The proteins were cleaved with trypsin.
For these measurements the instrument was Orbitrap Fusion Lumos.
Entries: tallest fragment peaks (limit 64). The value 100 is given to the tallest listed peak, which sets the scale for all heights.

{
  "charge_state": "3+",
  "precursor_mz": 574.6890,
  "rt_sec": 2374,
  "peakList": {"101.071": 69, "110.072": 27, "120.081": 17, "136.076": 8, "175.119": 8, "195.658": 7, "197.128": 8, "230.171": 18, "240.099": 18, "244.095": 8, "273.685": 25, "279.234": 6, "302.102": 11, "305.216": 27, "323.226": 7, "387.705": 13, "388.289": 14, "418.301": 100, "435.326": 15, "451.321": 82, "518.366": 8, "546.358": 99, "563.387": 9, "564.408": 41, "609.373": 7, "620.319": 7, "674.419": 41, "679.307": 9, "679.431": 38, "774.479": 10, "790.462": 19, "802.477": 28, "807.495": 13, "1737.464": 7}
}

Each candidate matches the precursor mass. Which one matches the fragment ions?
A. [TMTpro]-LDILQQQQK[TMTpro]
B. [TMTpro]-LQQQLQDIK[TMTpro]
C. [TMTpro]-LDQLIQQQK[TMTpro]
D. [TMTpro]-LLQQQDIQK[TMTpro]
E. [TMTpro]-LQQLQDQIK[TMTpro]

B - [TMTpro]-LQQQLQDIK[TMTpro].

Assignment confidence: 99%
Fragment assignments:
b1 418.301
b2 546.358
y1 451.321
Imm-Q 101.071
y2 564.408
b3 674.419
y3 679.431
b4 802.477
intact tag 305.216
y4-NH3 790.462
y4 807.495
a4 774.479
a2 518.366
QD internal 244.095